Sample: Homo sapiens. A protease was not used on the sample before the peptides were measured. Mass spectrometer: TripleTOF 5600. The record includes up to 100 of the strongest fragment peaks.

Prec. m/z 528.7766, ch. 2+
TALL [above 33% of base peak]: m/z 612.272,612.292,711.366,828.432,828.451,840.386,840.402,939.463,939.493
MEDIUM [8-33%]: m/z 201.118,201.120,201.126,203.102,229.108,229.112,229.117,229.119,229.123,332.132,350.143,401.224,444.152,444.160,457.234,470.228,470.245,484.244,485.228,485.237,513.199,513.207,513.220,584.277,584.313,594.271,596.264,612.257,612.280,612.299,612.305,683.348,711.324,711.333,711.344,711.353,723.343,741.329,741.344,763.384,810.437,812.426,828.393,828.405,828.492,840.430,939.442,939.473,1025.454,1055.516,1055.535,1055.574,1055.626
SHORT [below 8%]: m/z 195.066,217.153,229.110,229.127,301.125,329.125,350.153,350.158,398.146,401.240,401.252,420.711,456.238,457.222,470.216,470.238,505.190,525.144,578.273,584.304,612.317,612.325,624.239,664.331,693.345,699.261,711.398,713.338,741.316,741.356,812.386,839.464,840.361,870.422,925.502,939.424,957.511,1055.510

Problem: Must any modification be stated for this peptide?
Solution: Nope.

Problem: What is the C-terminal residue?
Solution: The residue is valine (V).

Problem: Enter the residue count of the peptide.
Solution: The peptide has 9 residues.

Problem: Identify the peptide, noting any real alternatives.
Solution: VEPDHYVVV (98%)

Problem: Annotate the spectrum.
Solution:
a2	201.126
y2	217.153
b2	229.119
b7 2+	420.711
b8 2+	470.228
b5	578.273
y6-H2O	713.338
b6	741.316
y7-H2O	810.437
a7	812.386
y7	828.432
b7	840.386
b8	939.463

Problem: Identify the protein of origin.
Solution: Transferrin receptor protein 1 (TFRC, P02786), residues 397 to 405.

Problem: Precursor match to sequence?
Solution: Calculated m/z: 528.7717; error: +9.3 ppm.